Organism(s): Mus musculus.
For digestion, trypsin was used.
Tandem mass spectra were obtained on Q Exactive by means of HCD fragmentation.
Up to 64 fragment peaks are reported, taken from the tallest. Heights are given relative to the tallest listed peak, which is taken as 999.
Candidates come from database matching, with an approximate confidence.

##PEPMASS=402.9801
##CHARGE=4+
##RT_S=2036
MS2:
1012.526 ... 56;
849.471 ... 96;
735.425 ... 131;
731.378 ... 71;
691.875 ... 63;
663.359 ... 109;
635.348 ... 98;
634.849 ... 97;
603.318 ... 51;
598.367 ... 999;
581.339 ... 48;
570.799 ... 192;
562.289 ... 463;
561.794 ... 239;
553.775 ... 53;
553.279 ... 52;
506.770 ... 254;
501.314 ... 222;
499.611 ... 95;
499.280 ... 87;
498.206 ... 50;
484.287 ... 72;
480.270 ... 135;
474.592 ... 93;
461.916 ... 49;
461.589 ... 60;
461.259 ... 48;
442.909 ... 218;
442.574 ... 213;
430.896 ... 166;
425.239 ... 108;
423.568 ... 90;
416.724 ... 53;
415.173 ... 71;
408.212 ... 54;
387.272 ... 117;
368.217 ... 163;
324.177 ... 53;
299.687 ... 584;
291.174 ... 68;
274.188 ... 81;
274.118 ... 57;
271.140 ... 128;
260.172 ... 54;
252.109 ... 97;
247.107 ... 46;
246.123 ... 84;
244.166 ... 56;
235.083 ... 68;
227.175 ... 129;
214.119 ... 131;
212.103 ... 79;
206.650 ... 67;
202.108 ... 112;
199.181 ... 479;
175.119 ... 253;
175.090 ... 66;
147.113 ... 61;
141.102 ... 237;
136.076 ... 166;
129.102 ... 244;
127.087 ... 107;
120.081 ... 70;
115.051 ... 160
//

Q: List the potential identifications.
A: ILK(gg)QYNHPNIVR [almost certain, 99%]

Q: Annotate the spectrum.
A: {"136.076": "imm Y", "175.119": "y1", "199.181": "a2", "212.103": "int PN", "227.175": "b2", "252.109": "int NH", "274.188": "y2", "291.174": "y5-NH3 2+", "299.687": "y5 2+", "368.217": "y6 2+", "387.272": "y3", "408.212": "b9 3+", "415.173": "int YNH", "416.724": "y7-NH3 2+", "425.239": "y7 2+", "484.287": "y4-NH3", "499.280": "y11 3+", "499.611": "y11 3+ 13C", "501.314": "y4", "506.770": "y8 2+", "562.289": "y9-NH3 2+", "570.799": "y9 2+", "581.339": "y5-NH3", "598.367": "y5", "691.875": "y10 2+", "735.425": "y6", "849.471": "y7", "1012.526": "y8"}